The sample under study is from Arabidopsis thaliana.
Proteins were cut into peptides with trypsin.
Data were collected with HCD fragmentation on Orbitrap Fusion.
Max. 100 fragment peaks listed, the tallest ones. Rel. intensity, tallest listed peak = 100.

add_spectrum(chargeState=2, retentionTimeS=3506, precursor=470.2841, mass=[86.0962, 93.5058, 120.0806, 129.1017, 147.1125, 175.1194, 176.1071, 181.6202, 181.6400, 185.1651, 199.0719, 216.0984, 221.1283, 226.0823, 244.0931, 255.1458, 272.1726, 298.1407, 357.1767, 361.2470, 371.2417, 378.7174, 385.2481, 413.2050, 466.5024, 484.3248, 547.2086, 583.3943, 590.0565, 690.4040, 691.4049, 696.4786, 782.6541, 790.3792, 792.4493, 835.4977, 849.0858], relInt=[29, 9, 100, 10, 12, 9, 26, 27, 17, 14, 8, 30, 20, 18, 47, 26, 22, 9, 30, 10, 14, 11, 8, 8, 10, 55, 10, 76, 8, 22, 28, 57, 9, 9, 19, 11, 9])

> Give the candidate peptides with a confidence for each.
NELVLVPR (99%)

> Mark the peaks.
86.10 (imm(L/I)), 175.12 (y1), 216.10 (a2), 226.08 (b2-H2O), 244.09 (b2), 255.15 (y2-NH3), 272.17 (y2), 357.18 (b3), 371.24 (y3), 484.32 (y4), 583.39 (y5), 696.48 (y6)

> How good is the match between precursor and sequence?
The computed m/z is 470.2847; the error is therefore -1.3 ppm.

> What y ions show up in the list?
y1, y2, y3, y4, y5 and y6.